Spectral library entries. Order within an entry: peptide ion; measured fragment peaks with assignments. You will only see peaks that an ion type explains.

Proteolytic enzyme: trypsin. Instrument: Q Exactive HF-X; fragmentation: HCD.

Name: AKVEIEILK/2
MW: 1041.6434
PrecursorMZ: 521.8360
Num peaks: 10
102.057 7 immonium E
129.104 100 y1-18
130.088 15 y1-17
147.115 34 y1
200.142 19 b2
260.200 27 y2
373.285 14 y3
486.316 7 y8^2+
744.452 18 y6
843.529 33 y7
Posterior probability: 99%

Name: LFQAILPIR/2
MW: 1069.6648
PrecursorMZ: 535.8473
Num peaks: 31
101.073 29 immonium Q
120.083 68 immonium F
157.136 2 internal-AI-28
172.110 5 internal-QA-28
175.121 16 y1
183.152 2 internal-LP-28
185.131 2 internal-AI
200.106 9 internal-QA
211.147 2 internal-LP
233.168 76 a2
261.163 24 b2
276.138 21 internal-FQ
288.207 2 y2
298.217 2 internal-AIL
313.192 7 internal-QAI
347.176 9 internal-FQA
367.250 2 y3-18
368.234 14 y3-17
385.261 61 y3
389.223 20 b3
432.266 2 a4
460.262 13 b4
470.790 3 y8-17^2+
481.321 4 y4-17
498.346 50 y4
573.349 2 b5
611.432 56 y5
682.470 100 y6
793.505 17 y7-17
810.530 86 y7
957.602 8 y8
Posterior probability: 99%

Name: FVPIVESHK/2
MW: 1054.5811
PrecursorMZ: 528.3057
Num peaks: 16
102.057 13 immonium E
110.073 8 immonium H
120.083 54 immonium F
129.104 56 y1-18
130.088 32 y1-17
147.115 62 y1
219.152 57 a2
247.147 12 b2
284.175 9 y2
371.209 10 y3
396.228 11 y7-18^2+
405.235 100 y7^2+
500.251 10 y4
599.324 42 y5
712.412 12 y6
809.464 52 y7
Posterior probability: 99%

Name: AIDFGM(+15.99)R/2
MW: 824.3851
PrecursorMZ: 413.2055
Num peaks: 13
120.083 9 immonium F
157.136 100 a2
175.121 7 y1
185.131 20 b2
300.159 6 b3
315.181 6 y3-64
322.159 2 y2
379.181 9 y3
462.252 20 y4-64
526.250 16 y4
577.281 67 y5-64
623.270 2 y5-18
641.280 43 y5
Posterior probability: 99%